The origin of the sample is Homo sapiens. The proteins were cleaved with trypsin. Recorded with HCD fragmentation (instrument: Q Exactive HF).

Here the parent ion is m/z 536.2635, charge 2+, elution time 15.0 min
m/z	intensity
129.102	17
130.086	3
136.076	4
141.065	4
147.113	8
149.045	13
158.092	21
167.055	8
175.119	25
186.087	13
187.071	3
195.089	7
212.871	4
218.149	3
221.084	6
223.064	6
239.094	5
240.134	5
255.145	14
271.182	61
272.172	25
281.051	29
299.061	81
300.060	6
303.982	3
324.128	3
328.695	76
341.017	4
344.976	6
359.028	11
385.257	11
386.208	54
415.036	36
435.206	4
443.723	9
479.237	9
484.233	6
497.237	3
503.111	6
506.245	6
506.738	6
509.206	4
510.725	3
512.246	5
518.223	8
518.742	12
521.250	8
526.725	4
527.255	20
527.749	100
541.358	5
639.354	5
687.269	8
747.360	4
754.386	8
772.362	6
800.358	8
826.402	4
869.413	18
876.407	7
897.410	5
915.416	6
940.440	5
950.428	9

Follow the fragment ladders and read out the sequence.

Charge 2+ and m/z 536.2635 put the neutral mass of the precursor at 1070.512 Da.

y series, reading in from the C-terminus, initial value water plus a proton (19.018):
y1 175.119: +156.101 = R
y2 272.172: +97.053 = P
y3 385.257: +113.085 = L/I
y4 541.358: +156.101 = R
How far from the last y ion to MH+? 530.16 = a gap (residues unknown)

b ladder from the N-terminus, baseline proton = 1.007:
b2 186.087: +185.080 = a gap, perhaps A + N, or G + Q
b 687.269: +501.182 = a gap (residues unknown)
b 800.358: +113.089 = L/I
b 897.410: +97.052 = P
Step from the last b ion to MH+ less water: 156.10 = R

The complement of y 541.358 lies 345.08 from b 186.087: a gap (residues unknown)

So far the sequence reads <gap 185.080><gap 345.08>RLPR, with masses in place of the unread parts. L stands for leucine or isoleucine, which have the same mass.

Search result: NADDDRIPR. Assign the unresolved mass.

Gap 185.080 -> NA (185.080)
Gap 345.08 -> DDD (345.081)
The peptide's calculated mass is 1070.510 Da.

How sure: secure, 99%
Peak assignments:
175.119 → y1
272.172 → y2
385.257 → y3
541.358 → y4
271.182 → y4^2
328.695 → y5^2
386.208 → y6^2
443.723 → y7^2
479.237 → y8^2
186.087 → b2
687.269 → b6
800.358 → b7
897.410 → b8
255.145 → y2-NH3
639.354 → y5-NH3
754.386 → y6-NH3
869.413 → y7-NH3
435.206 → y7-NH3^2
940.440 → y8-NH3
158.092 → a2
772.362 → a7
527.255 → precursor-H2O^2
527.749 → precursor-NH3^2
187.071 → int AD